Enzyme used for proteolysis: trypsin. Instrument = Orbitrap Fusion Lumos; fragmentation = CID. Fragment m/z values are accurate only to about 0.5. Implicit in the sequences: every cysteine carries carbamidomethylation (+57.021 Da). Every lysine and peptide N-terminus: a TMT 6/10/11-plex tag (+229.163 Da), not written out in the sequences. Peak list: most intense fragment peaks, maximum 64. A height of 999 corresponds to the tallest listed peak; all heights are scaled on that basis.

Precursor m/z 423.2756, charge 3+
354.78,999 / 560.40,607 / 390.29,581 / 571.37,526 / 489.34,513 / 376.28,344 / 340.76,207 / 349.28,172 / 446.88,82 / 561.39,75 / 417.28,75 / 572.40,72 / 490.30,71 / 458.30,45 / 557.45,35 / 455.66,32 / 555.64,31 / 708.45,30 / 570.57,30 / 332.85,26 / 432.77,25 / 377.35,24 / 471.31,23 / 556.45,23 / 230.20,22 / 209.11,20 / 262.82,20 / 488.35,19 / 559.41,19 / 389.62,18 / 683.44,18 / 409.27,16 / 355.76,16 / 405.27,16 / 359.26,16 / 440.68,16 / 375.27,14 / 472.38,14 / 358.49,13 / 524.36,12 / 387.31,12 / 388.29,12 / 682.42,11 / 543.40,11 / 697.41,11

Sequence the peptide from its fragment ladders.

Converting the precursor at m/z 423.2756 (3+) to neutral mass gives 1266.805 Da.

y ions: C-terminus first, starting mass water plus a proton (19.018):
y1 376.28: +357.26 = K(+229.16)
y2 489.34: +113.06 = L/I
y3 560.40: +71.06 = A
Whole peptide (MH+) minus the last y ion: 707.41 = residues left unassigned

b series, read from the N-terminus, beginning at a proton (1.007):
b2 458.30: +457.29 = possibly D + L/I, or E + V, or M + P, or N + N, after taking off the terminal +229.16 (order not shown)
b3 571.37: +113.07 = L/I
b4 708.45: +137.08 = H
Mass difference, last b ion to MH+ minus H2O: 541.35 = residues left unassigned

So far the sequence reads {457.29}LHALK, with masses in place of the unread parts. Each L may be isoleucine.

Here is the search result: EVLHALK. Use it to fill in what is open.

[+229.1629]-EV weighs 457.274, for the gap of 457.29.
The whole peptide comes to 1266.807 Da, against 1266.805 measured.

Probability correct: 99%
Annotated peaks: 354.78 -> b(4)++, 560.40 -> y(3), 390.29 -> b(5)++, 571.37 -> b(3), 489.34 -> y(2), 376.28 -> y(1), 349.28 -> y(4)++, 446.88 -> b(6)++, 561.39 -> y(3) isotope, 572.40 -> b(3) isotope, 490.30 -> y(2) isotope, 458.30 -> b(2), 708.45 -> b(4), 377.35 -> y(1) isotope, 471.31 -> y(2)-H2O